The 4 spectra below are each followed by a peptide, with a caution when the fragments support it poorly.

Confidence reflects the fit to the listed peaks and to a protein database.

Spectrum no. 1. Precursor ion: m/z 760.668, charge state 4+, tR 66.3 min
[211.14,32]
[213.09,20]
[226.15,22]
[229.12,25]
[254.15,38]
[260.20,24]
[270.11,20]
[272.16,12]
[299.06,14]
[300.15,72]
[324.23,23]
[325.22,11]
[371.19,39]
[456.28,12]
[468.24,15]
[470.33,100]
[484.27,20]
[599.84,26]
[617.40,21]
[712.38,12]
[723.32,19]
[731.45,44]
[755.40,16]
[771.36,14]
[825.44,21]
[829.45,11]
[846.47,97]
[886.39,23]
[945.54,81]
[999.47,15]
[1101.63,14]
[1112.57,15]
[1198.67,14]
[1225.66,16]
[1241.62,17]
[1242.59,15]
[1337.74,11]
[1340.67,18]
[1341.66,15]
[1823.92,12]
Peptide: no peptide assigned

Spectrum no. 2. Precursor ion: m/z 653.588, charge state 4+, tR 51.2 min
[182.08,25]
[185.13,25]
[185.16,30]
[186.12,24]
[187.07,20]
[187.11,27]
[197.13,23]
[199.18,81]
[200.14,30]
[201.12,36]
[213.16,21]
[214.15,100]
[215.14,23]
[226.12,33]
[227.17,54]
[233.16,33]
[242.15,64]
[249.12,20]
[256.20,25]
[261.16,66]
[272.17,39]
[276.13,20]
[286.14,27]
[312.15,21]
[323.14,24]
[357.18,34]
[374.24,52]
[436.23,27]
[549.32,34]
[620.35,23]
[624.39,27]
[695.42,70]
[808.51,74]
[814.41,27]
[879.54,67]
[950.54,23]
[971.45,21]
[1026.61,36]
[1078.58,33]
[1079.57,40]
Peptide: (cam)-LADVDKDGLLDDEEFALANHLIK (confidence 0.30)
Fragment ions:
[182.08,25] unknown
[185.13,25] unknown
[185.16,30] unknown
[186.12,24] unknown
[187.07,20] unknown
[187.11,27] unknown
[197.13,23] unknown
[199.18,81] unknown
[200.14,30] unknown
[201.12,36] unknown
[213.16,21] unknown
[214.15,100] a2
[215.14,23] unknown
[226.12,33] unknown
[227.17,54] unknown
[233.16,33] unknown
[242.15,64] b2
[249.12,20] unknown
[256.20,25] unknown
[261.16,66] unknown
[272.17,39] unknown
[276.13,20] unknown
[286.14,27] internal ADV
[312.15,21] unknown
[323.14,24] unknown
[357.18,34] b3
[374.24,52] unknown
[436.23,27] internal LANH
[549.32,34] unknown
[620.35,23] unknown
[624.39,27] y5
[695.42,70] y6
[808.51,74] y7
[814.41,27] b7
[879.54,67] y8
[950.54,23] unknown
[971.45,21] unknown
[1026.61,36] y9
[1078.58,33] unknown
[1079.57,40] b10-H2O

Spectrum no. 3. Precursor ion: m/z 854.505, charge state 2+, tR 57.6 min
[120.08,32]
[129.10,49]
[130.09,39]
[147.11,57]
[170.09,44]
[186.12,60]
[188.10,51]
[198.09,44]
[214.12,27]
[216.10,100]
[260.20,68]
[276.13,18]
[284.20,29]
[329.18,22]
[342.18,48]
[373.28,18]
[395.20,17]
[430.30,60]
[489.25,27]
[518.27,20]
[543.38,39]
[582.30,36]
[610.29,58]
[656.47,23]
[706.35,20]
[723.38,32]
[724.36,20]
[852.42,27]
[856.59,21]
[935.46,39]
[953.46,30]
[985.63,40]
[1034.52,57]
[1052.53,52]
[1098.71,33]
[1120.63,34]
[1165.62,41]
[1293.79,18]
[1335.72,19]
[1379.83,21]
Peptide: (cam)-SALSGHLETVILGLLK (confidence 0.70)
Fragment ions:
[120.08,32] unknown
[129.10,49] y1-H2O
[130.09,39] y1-NH3
[147.11,57] y1
[170.09,44] unknown
[186.12,60] unknown
[188.10,51] a2
[198.09,44] b2-H2O
[214.12,27] unknown
[216.10,100] b2
[260.20,68] y2
[276.13,18] unknown
[284.20,29] internal ILG
[329.18,22] b3
[342.18,48] unknown
[373.28,18] y3
[395.20,17] internal LSGH
[430.30,60] y4
[489.25,27] unknown
[518.27,20] unknown
[543.38,39] y5
[582.30,36] a6
[610.29,58] b6
[656.47,23] y6
[706.35,20] unknown
[723.38,32] b7
[724.36,20] unknown
[852.42,27] b8
[856.59,21] y8
[935.46,39] b9-H2O
[953.46,30] b9
[985.63,40] y9
[1034.52,57] b10-H2O
[1052.53,52] b10
[1098.71,33] y10
[1120.63,34] unknown
[1165.62,41] b11
[1293.79,18] unknown
[1335.72,19] b13
[1379.83,21] y13

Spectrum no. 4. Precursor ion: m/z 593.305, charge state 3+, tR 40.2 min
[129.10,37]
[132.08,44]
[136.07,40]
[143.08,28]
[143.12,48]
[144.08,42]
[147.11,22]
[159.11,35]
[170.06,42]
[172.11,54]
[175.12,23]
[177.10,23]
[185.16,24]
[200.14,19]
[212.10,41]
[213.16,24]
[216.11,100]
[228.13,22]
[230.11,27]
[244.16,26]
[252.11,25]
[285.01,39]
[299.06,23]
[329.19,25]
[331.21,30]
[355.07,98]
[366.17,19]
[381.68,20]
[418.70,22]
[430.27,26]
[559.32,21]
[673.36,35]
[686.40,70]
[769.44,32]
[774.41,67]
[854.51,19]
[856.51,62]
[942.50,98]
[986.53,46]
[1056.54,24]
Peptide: (cam)-WIDIHNPATNEVVGR (confidence 0.45); or WIDIH(cam)NPATNEVVGR (confidence 0.20)
Too few site-determining ions to place the modification firmly.
Fragment ions under the best match:
[129.10,37] unknown
[132.08,44] unknown
[136.07,40] unknown
[143.08,28] unknown
[143.12,48] unknown
[144.08,42] unknown
[147.11,22] unknown
[159.11,35] unknown
[170.06,42] unknown
[172.11,54] unknown
[175.12,23] y1
[177.10,23] unknown
[185.16,24] unknown
[200.14,19] unknown
[212.10,41] unknown
[213.16,24] unknown
[216.11,100] a1
[228.13,22] unknown
[230.11,27] unknown
[244.16,26] unknown
[252.11,25] unknown
[285.01,39] unknown
[299.06,23] unknown
[329.19,25] a2
[331.21,30] y3
[355.07,98] unknown
[366.17,19] unknown
[381.68,20] unknown
[418.70,22] b6^2+
[430.27,26] y4
[559.32,21] y5
[673.36,35] y6
[686.40,70] unknown
[769.44,32] unknown
[774.41,67] y7
[854.51,19] unknown
[856.51,62] unknown
[942.50,98] y9
[986.53,46] unknown
[1056.54,24] y10

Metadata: The peptides result from digestion with trypsin. Acquired with HCD fragmentation.